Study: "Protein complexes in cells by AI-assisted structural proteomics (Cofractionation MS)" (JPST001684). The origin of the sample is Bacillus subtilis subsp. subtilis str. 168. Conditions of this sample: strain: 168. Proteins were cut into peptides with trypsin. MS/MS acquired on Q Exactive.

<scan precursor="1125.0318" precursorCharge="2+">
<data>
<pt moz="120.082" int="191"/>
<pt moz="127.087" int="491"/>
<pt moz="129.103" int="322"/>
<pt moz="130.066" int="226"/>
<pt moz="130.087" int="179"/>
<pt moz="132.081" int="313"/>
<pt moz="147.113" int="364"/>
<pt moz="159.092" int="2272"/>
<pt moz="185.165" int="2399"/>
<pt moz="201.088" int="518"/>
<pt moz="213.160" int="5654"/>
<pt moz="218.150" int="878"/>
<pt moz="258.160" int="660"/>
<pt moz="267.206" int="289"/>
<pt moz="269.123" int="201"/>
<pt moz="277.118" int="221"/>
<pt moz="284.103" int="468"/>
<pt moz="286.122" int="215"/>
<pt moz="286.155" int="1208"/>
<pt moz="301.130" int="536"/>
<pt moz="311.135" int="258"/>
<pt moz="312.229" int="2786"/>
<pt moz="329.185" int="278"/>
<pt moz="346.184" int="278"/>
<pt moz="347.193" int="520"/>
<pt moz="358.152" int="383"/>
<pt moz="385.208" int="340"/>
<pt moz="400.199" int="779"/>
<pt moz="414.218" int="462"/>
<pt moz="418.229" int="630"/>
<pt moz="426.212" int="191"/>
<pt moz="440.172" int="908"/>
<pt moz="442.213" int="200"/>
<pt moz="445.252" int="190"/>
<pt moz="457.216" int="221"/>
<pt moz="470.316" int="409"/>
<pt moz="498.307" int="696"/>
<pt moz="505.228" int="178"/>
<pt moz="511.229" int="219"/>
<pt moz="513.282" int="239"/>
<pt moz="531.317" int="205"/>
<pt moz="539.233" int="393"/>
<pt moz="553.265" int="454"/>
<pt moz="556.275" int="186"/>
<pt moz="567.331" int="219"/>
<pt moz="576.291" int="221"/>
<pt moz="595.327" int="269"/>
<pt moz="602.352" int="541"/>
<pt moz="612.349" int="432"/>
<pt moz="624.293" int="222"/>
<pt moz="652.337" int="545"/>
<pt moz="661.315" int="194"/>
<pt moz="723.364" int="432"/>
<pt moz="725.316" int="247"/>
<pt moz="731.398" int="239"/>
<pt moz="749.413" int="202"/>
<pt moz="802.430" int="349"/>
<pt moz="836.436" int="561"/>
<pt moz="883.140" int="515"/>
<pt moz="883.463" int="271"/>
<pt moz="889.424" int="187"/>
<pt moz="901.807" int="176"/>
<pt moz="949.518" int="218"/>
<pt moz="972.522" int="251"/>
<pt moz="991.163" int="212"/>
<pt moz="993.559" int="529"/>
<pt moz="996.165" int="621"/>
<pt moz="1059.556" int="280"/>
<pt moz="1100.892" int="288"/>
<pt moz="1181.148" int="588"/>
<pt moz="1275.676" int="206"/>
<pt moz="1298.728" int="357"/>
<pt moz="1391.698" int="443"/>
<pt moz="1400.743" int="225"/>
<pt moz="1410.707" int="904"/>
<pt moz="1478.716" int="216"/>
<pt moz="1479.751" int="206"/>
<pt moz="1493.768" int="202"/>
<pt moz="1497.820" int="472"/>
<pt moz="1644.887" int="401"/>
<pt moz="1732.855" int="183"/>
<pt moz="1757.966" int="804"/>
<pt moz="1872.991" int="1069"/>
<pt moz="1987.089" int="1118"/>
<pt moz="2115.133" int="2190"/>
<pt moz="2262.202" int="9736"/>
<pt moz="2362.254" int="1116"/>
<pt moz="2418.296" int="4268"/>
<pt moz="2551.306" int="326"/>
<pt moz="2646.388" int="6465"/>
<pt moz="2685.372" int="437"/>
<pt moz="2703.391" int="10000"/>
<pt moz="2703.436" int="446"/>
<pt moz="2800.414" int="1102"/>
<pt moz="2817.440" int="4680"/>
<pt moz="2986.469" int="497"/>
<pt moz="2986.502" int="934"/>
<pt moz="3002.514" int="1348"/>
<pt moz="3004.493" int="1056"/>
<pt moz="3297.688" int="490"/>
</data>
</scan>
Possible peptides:
* (-17.03)-QQAEIAM(+15.99)DEADVIIFMVNGR - 90%
Molecular formula: C96H153N25O33S2
Precursor mass error: -0.6 ppm
Protein's organism: Bacillus subtilis
Residues whose order the peaks leave open: Q1-A3, D8-V12, N18-R20
Peak identities: imm(F) 120.082; b3 311.135; y3 346.184; b4 440.172; y4 445.252; b5 553.265; y5 576.291; b6 624.293; y6 723.364; y7 836.436; y8 949.518; y13 1478.716